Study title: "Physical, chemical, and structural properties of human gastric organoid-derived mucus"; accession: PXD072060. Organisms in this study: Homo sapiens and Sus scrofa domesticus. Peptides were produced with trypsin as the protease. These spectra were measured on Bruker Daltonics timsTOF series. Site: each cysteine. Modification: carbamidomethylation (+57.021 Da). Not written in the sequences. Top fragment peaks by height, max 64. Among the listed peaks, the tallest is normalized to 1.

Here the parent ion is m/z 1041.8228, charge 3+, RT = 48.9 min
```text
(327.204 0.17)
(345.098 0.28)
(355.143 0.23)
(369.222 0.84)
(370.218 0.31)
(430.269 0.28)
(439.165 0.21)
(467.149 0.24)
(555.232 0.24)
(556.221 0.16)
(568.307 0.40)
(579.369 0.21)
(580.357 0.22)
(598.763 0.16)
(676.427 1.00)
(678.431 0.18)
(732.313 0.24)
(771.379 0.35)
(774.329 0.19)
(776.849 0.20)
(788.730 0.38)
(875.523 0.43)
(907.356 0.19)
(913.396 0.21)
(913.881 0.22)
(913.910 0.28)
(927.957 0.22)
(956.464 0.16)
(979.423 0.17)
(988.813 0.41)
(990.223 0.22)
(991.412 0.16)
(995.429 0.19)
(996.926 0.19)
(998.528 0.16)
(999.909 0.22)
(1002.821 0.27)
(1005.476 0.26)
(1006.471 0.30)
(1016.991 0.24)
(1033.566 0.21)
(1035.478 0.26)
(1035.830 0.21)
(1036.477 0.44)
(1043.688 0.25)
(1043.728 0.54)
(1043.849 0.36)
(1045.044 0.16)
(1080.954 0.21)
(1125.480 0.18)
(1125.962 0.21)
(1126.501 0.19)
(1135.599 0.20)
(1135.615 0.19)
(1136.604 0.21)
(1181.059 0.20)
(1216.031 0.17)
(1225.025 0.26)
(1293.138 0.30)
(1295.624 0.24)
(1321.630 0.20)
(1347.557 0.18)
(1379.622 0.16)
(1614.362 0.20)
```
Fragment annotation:
* 369.222 = y3
* 579.369 = y5
* 676.427 = y6
* 1135.599 = y10
* 568.307 = y10++
* 355.143 = b3
* 555.232 = b5
* 1125.480 = b19++
* 1036.477 = b18-H2O++
* 1216.031 = b21-NH3++
* 1035.830 = parent-H2O+++
* 1136.604 = y10 isotope
Potential peptides:
- CPPEAPIFDEDKMQCVATCPTPPLPPR | 0.90
Monoisotopic mass: 3122.4334 Da | Protein: Mucin-5AC (MUC5AC, P98088) | Residues the ladder does not order: C1-P3, E4-A5, P6-A17, T18-C19, P20-T21, P23-L24, P25-R27